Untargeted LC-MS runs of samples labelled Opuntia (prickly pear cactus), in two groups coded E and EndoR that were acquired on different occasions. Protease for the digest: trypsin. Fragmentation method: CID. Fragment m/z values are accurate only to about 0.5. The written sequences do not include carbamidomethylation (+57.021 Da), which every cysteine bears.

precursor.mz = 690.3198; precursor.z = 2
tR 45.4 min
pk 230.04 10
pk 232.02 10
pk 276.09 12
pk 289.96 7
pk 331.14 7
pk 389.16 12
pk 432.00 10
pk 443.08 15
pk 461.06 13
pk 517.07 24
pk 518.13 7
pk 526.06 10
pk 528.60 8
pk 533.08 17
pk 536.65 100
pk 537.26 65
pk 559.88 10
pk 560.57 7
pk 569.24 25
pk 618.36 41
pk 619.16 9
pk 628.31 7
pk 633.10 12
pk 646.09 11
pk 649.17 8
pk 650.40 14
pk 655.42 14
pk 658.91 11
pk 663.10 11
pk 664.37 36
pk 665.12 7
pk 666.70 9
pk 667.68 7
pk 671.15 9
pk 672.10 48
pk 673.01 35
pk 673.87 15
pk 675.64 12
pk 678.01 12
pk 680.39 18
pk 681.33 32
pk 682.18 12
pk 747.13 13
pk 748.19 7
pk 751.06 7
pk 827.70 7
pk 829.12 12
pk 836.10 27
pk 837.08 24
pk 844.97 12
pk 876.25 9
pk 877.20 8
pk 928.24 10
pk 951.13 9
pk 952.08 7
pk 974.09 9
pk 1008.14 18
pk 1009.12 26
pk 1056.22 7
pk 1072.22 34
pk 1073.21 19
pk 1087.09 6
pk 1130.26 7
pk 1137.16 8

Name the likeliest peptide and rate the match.
1. ELEGDGDFGALEK 0.99

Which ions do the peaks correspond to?
276.09 -> y2; 389.16 -> y3; 517.07 -> y5; 664.37 -> y6; 836.10 -> y8; 951.13 -> y9; 1008.14 -> y10; 1137.16 -> y11; 569.24 -> y11^2; 443.08 -> y4-NH3; 646.09 -> y6-H2O; 526.06 -> b5-H2O; 844.97 -> b8-H2O; 681.33 -> precursor-H2O^2; 518.13 -> y5 iso1

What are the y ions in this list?
y2, y3, y5, y6, y8, y9, y10 and y11.